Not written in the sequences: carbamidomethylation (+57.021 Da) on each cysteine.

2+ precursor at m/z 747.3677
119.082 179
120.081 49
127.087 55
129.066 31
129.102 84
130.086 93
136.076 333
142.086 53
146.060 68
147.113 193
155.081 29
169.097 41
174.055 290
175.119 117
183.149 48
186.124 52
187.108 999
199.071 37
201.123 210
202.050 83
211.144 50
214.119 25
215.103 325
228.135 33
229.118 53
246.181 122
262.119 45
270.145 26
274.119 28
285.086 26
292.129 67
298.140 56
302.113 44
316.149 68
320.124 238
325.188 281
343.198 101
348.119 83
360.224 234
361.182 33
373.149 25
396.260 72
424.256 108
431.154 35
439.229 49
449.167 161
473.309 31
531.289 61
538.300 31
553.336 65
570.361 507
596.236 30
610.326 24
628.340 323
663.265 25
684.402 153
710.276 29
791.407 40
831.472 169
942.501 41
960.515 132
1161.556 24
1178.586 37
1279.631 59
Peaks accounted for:
120.081  immonium F
129.102  y1-H2O
130.086  y1-NH3
147.113  y1
183.149  int PL-CO
186.124  int NV-CO
187.108  a2
201.123  int VT
211.144  int PL
214.119  int NV
215.103  b2
228.135  int LN
246.181  y2
262.119  int FN
292.129  int TW[Dioxidation]-CO
298.140  b3-H2O
302.113  int TW[Dioxidation]-H2O
316.149  b3
320.124  int TW[Dioxidation]
325.188  int NPL
343.198  y3-NH3
348.119  int W[Dioxidation]E
360.224  y3
424.256  int PLNV
431.154  int TW[Dioxidation]E-H2O
439.229  int NPLN
449.167  int TW[Dioxidation]E
473.309  y4
553.336  y5-NH3
570.361  y5
596.236  int TW[Dioxidation]EF
663.265  b5
684.402  y6
831.472  y7
942.501  y8-H2O
960.515  y8
1161.556  y9-NH3
1178.586  y9
1279.631  y10
Proposed peptide: DVTW[Dioxidation]EFNPLNVK
Match confidence: 90%
Modifications: dioxidation on W4
Theoretical neutral mass: 1492.7198 Da
Mass error: +0.7 ppm
Cleavages seen: 10 of 11
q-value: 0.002
Protein: H(+)-transporting two-sector ATPase (LOC118267501, A0A9R0D243)
Position in protein: 130-141

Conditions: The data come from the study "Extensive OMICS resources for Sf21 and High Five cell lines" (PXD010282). Organisms in this study: Spodoptera frugiperda and Trichoplusia ni. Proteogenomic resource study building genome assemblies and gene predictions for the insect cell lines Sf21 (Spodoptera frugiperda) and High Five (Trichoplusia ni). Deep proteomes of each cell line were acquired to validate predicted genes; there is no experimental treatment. The sample: strain: Sf21; material: cells; extract: tryptic peptides, high pH reversed-phase prefractionated; method: MaxQuant Andromeda peak list, HCD FTMS. The protease used was trypsin. Multiply charged fragments may be listed at their singly charged m/z, since the data were charge-deconvoluted.